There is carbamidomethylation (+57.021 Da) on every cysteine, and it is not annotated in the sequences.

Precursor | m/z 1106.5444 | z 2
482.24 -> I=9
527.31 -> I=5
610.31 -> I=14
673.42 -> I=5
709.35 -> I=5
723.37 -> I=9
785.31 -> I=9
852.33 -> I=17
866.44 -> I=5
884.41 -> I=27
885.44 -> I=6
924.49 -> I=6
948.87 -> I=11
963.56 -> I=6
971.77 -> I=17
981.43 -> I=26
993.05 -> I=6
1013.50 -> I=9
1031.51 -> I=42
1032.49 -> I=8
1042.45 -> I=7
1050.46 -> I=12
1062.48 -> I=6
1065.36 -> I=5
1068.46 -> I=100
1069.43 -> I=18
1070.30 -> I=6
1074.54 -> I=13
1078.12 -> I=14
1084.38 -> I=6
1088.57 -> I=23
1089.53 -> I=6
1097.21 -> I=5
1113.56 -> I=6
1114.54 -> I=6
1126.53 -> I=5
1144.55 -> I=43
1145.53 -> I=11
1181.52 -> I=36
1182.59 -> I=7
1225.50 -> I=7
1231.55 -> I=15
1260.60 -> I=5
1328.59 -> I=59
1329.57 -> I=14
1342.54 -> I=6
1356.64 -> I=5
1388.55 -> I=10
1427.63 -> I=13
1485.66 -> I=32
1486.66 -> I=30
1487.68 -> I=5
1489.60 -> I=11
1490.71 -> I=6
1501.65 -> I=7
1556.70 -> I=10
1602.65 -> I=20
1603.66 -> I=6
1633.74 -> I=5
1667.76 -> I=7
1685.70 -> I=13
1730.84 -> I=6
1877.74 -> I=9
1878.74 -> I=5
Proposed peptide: DAVQIEEVFISEEIQM(+15.99)STK
Confidence in the match: high, 99%
Next best: n/a
Formula: C95H154N22O36S; Precursor error: +5.7 ppm; Explained intensity: 70%; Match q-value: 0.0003; Measured neutral mass: 2211.074 Da; Order taken from the database: D1-I5, S17-K19
Peak annotations:
482.24 -> I=9 [y4]
527.31 -> I=5 [b5]
610.31 -> I=14 [y5]
673.42 -> I=5 [?]
709.35 -> I=5 [?]
723.37 -> I=9 [y6]
785.31 -> I=9 [b7]
852.33 -> I=17 [y7]
866.44 -> I=5 [b8-18]
884.41 -> I=27 [b8]
885.44 -> I=6 [b8 isotope]
924.49 -> I=6 [?]
948.87 -> I=11 [?]
963.56 -> I=6 [?]
971.77 -> I=17 [?]
981.43 -> I=26 [y8]
993.05 -> I=6 [?]
1013.50 -> I=9 [y17^2 or b9-18]
1031.51 -> I=42 [b9]
1032.49 -> I=8 [b9 isotope]
1042.45 -> I=7 [?]
1050.46 -> I=12 [y9-18]
1062.48 -> I=6 [?]
1065.36 -> I=5 [?]
1068.46 -> I=100 [y9]
1069.43 -> I=18 [y9 isotope]
1070.30 -> I=6 [?]
1074.54 -> I=13 [?]
1078.12 -> I=14 [?]
1084.38 -> I=6 [?]
1088.57 -> I=23 [?]
1089.53 -> I=6 [?]
1097.21 -> I=5 [?]
1113.56 -> I=6 [?]
1114.54 -> I=6 [?]
1126.53 -> I=5 [b10-18]
1144.55 -> I=43 [b10]
1145.53 -> I=11 [b10 isotope]
1181.52 -> I=36 [y10]
1182.59 -> I=7 [y10 isotope]
1225.50 -> I=7 [?]
1231.55 -> I=15 [b11]
1260.60 -> I=5 [?]
1328.59 -> I=59 [y11]
1329.57 -> I=14 [y11 isotope]
1342.54 -> I=6 [b12-18]
1356.64 -> I=5 [?]
1388.55 -> I=10 [?]
1427.63 -> I=13 [y12]
1485.66 -> I=32 [?]
1486.66 -> I=30 [?]
1487.68 -> I=5 [?]
1489.60 -> I=11 [b13]
1490.71 -> I=6 [b13 isotope]
1501.65 -> I=7 [?]
1556.70 -> I=10 [y13]
1602.65 -> I=20 [b14]
1603.66 -> I=6 [b14 isotope]
1633.74 -> I=5 [?]
1667.76 -> I=7 [y14-18]
1685.70 -> I=13 [y14]
1730.84 -> I=6 [b15]
1877.74 -> I=9 [b16]
1878.74 -> I=5 [b16 isotope]

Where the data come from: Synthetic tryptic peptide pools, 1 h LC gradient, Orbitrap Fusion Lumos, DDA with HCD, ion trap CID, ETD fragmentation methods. Recorded for this sample: run type: standard; material: synthetic tryptic peptide pool. Spectra were acquired by CID fragmentation. Fragments were measured at unit resolution, so match them within 0.5 m/z. Material: synthetic peptides.